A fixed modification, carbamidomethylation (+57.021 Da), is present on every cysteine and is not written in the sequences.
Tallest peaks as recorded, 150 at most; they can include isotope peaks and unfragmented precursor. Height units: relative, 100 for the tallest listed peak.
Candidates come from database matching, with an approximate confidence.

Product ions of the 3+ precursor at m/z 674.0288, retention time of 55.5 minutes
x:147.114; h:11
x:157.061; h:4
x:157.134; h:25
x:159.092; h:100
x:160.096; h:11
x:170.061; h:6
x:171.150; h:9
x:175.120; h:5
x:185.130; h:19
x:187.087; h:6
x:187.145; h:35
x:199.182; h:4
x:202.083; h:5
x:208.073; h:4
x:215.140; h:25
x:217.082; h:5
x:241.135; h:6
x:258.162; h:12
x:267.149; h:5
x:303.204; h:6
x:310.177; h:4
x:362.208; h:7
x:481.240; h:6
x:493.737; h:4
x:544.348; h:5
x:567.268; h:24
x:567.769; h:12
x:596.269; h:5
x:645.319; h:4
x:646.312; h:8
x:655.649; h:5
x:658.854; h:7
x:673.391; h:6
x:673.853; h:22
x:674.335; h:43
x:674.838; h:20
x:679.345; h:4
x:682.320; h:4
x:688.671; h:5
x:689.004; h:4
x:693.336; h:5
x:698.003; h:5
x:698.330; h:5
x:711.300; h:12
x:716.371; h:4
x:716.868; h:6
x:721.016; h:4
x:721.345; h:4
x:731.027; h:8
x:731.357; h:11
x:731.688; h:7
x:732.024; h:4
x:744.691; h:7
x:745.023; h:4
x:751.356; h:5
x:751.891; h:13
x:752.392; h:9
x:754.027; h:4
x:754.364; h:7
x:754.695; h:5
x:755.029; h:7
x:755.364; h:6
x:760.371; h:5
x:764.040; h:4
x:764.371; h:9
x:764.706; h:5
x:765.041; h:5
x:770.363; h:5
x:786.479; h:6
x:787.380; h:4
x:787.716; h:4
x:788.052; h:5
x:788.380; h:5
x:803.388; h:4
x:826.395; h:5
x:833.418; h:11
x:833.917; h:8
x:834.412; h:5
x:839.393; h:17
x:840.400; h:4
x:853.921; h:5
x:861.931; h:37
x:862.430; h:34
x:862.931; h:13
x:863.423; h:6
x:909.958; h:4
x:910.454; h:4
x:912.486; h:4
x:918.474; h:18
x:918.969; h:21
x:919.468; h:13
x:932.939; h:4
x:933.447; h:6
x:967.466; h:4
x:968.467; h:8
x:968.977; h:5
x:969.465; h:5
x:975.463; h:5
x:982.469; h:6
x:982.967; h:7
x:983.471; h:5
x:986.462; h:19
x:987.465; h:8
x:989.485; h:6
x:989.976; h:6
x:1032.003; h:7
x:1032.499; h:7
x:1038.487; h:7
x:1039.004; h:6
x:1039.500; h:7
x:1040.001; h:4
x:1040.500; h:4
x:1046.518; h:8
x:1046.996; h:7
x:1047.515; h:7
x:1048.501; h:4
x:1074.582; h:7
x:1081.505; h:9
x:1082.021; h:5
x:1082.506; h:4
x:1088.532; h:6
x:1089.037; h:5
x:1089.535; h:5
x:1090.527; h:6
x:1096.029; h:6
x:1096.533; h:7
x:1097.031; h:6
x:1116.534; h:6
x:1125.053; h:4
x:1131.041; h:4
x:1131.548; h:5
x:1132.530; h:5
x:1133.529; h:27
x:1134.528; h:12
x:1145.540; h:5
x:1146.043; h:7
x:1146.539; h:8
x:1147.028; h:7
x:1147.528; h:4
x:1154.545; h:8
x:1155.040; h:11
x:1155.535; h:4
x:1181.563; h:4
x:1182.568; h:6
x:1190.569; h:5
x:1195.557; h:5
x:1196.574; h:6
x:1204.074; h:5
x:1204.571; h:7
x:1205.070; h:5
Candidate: ALLGYADNQCKLELQGVK - 0.99
Modified residues: only the fixed ones; Monoisotopic mass: 2019.0459 Da; Precursor mass error: +9.2 ppm; Explained intensity: 21%; Cleavages seen: 10 of 17; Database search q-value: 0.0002; Precursor neutral mass: 2019.065 Da; Residues whose order the peaks leave open: A1-L2, N8-K11, L12-E13, L14-Q15, G16-V17
What each peak is: {"147.11": "y1+", "157.13": "a2+", "185.13": "b2+", "303.20": "y3+", "544.35": "y5+", "658.85": "y11++", "716.37": "y12++", "716.87": "y12++ iso1", "751.89": "y13++", "752.39": "y13++ iso1", "786.48": "y7+", "833.42": "y14++", "833.92": "y14++ iso1", "834.41": "y14++ iso2", "861.93": "y15++", "862.43": "y15++ iso1", "862.93": "y15++ iso2", "909.96": "y16-NH3++", "910.45": "y16-NH3++ iso1", "918.47": "y16++", "918.97": "y16++ iso1", "919.47": "y16++ iso2"}
Likely co-fragmented peptide: TIFFKDDGNYK [z=2] - b2+ 215.14, y2+ 310.18, b3+ 362.21, y4+ 481.24, y5+ 596.27, y6+ 711.30, y7+ 839.39, y8+ 986.46, b9+ 1038.49, y9+ 1133.53

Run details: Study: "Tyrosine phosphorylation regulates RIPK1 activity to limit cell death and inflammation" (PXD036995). The sample was prepared from Homo sapiens. Experimental condition: strain: HEK293T; material: cells; genotype: overexpression of Flag-tagged human RIPK1; treatment: anti-Flag pull-down of Flag-RIPK1; extract: anti-Flag immunoprecipitate, in-gel tryptic digest. Digested with trypsin. Instrument: Orbitrap Fusion (fragmentation by HCD).